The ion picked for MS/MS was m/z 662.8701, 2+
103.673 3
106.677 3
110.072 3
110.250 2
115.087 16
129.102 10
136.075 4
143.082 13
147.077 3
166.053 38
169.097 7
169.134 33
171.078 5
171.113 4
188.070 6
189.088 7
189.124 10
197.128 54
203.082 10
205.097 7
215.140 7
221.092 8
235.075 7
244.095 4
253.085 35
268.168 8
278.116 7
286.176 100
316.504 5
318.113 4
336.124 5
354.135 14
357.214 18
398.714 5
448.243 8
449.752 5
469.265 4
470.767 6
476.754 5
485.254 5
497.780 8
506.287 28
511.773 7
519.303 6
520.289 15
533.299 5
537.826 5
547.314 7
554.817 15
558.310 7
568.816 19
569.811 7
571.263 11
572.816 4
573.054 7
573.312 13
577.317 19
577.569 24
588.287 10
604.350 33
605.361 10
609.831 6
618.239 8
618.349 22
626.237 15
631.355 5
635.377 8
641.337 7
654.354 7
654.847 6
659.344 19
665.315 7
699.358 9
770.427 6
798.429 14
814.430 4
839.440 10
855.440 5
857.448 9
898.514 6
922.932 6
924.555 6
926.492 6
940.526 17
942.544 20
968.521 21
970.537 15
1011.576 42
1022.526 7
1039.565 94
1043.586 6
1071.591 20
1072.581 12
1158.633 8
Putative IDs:
- DRANNKVGLAPVA	99%
Molecular formula: C56H97N19O18 | Monoisotopic mass: 1323.7259 Da | Precursor mass error: -0.2 ppm | Bonds covered: 9 of 12 | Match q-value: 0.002 | Neutral mass: 1323.726 Da
Peaks accounted for: 171.113 is y(2)-H2O, 189.124 is y(2), 268.168 is y(3)-H2O, 286.176 is y(3), 357.214 is y(4), 511.773 is b(10)-NH3^2, 520.289 is b(10)^2, 568.816 is b(11)^2, 571.263 is b(5), 605.361 is y(12)^2, 609.831 is b(12)-NH3^2, 618.349 is b(12)^2, 654.354 is p-NH3^2, 699.358 is b(6), 770.427 is a(7), 798.429 is b(7), 855.440 is b(8), 968.521 is b(9), 1011.576 is a(10), 1022.526 is b(10)-NH3, 1039.565 is b(10)

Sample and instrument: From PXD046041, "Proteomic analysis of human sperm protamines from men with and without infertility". Sample organism: Homo sapiens. Sample conditions: material: sperm; extract: acid-extracted protamines, gel bands of protamine 1 and 2. The proteins were cleaved with chymotrypsin. The instrument was Orbitrap Fusion Lumos.